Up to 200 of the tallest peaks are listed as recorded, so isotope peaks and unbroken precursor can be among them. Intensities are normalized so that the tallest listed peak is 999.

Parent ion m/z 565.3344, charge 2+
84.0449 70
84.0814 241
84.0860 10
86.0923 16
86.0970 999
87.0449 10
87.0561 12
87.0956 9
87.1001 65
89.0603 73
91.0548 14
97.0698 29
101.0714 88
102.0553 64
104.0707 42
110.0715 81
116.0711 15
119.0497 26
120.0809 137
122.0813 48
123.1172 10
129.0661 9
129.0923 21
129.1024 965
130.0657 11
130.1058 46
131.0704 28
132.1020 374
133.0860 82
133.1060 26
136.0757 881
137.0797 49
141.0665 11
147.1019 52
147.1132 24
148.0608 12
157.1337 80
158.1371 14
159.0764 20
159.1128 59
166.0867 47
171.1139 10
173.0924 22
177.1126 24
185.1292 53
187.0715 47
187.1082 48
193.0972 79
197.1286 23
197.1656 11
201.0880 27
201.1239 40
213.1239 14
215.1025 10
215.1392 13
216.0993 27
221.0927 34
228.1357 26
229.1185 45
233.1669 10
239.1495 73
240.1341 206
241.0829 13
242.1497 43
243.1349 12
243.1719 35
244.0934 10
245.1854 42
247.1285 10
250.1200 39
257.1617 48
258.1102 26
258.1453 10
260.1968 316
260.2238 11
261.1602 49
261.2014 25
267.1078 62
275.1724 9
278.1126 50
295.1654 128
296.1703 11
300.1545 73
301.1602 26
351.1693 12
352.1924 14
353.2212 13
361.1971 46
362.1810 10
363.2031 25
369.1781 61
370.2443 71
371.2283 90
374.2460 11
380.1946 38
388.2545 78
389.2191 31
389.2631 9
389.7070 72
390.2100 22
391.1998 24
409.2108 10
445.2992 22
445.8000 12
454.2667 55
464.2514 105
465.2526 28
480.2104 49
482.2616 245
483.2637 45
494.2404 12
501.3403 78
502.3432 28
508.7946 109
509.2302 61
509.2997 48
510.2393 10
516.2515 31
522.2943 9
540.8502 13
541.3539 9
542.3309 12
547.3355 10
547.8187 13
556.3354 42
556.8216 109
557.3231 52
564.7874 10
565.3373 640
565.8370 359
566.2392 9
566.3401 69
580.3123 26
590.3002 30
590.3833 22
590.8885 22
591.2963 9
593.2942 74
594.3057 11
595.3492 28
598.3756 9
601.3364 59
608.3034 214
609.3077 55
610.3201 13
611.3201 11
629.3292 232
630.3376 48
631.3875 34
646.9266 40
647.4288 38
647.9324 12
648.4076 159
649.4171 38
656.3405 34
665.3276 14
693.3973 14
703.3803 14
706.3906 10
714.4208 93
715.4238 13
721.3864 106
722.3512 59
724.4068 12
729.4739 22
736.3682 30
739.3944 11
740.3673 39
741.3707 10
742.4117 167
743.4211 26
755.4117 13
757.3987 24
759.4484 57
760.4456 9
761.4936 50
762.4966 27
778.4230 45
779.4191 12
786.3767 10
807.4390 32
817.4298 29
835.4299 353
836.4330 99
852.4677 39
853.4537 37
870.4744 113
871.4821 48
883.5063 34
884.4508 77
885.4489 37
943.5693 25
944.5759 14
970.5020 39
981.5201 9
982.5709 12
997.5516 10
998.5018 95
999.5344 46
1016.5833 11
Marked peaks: {"132.10": "y1", "260.20": "y2", "388.25": "y3", "501.34": "y4", "648.41": "y5", "761.49": "y6", "445.30": "y7^2+", "241.08": "b2", "369.18": "b3", "482.26": "b4", "629.33": "b5", "742.41": "b6", "870.47": "b7", "243.17": "y2-17", "370.24": "y3-18", "371.23": "y3-17", "631.39": "y5-17", "351.17": "b3-18", "464.25": "b4-18", "724.41": "b6-18", "852.47": "b7-18", "853.45": "b7-17", "84.04": "a1", "454.27": "a4", "601.34": "a5", "714.42": "a6", "556.82": "prec-17^2+", "565.34": "prec^2+", "374.25": "internal LFI", "389.22": "internal FIQ", "84.08": "immonium K-17", "86.10": "immonium L/I", "101.07": "immonium Q", "102.06": "immonium E", "120.08": "immonium F", "133.11": "y1 isotope", "261.20": "y2 isotope", "445.80": "y7^2+ isotope", "465.25": "b4-18 isotope", "483.26": "b4 isotope", "502.34": "y4 isotope", "557.32": "prec-17^2+ isotope", "565.84": "prec^2+ isotope", "566.34": "prec^2+ 2nd isotope", "630.34": "b5 isotope", "649.42": "y5 isotope", "715.42": "a6 isotope", "743.42": "b6 isotope", "762.50": "y6 isotope", "871.48": "b7 isotope"}
Call: [-17.0265]-QEKLFIQKL (99%)
Modifications: cyclisation to pyroglutamate on the N-terminus; Formula: C54H88N12O14; Calculated monoisotopic mass: 1128.6543 Da; Cleavages seen: 7 of 8; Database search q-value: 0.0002; Species: Homo sapiens; Neutral mass: 1128.654 Da; Order taken from the database: Q1-E2
Likely co-fragmented peptide: HEIEVIGGYL/2 at m/z 565.30, with b2 267.11, y2 295.17, b3 380.19, y4 409.21, y5 522.29, b5 608.30, b6 721.39, b8 835.43

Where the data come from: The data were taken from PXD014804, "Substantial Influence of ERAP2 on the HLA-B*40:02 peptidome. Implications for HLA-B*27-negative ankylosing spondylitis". The biological source of the sample is Homo sapiens. Recorded for this sample: strain: HMy2.C1R transfected with HLA-B*40:02; material: B lymphoblastoid cells; extract: HLA class I-bound peptides (W6/32 immunoaffinity, acid elution). The peptides under study were measured in the absence of a protease digestion step. Instrument: Q Exactive; fragmentation: HCD.